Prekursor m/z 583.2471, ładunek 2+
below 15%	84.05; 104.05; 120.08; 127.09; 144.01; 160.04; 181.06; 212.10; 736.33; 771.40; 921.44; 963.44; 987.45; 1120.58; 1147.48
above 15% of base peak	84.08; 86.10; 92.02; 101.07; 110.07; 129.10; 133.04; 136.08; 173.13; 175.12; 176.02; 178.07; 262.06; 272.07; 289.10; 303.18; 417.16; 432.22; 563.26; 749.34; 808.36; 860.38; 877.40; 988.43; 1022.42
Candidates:
1) C[Carbamidomethyl]QQWMEQR (near certain, 99%)
Mass error: -0.7 ppm
Intensity explained: 56%
Bonds covered: 6 of 7
Fragment ions:
| m/z | ion |
|---|---|
| 84.05 | E-H2O immonium |
| 101.07 | Q immonium |
| 104.05 | M immonium |
| 133.04 | a1 |
| 175.12 | y1 |
| 272.07 | b2-NH3 |
| 289.10 | b2 |
| 303.18 | y2 |
| 417.16 | b3 |
| 432.22 | y3 |
| 563.26 | y4 |
| 749.34 | y5 |
| 860.38 | y6-NH3 |
| 877.40 | y6 |
| 987.45 | y7-H2O |
| 988.43 | y7-NH3 |

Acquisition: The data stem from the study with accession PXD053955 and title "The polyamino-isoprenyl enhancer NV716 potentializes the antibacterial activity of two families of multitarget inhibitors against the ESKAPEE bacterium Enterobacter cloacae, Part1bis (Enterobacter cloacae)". Organism: Enterobacter cloacae. Sample conditions: strain: ATCC 23355; material: cell lysate; extract: streptavidin enrichment of click-labelled proteins. Proteins were cut into peptides with trypsin. Instrument used: Q Exactive Plus. Fragments with a clear isotope pattern were recalculated as singly charged ions.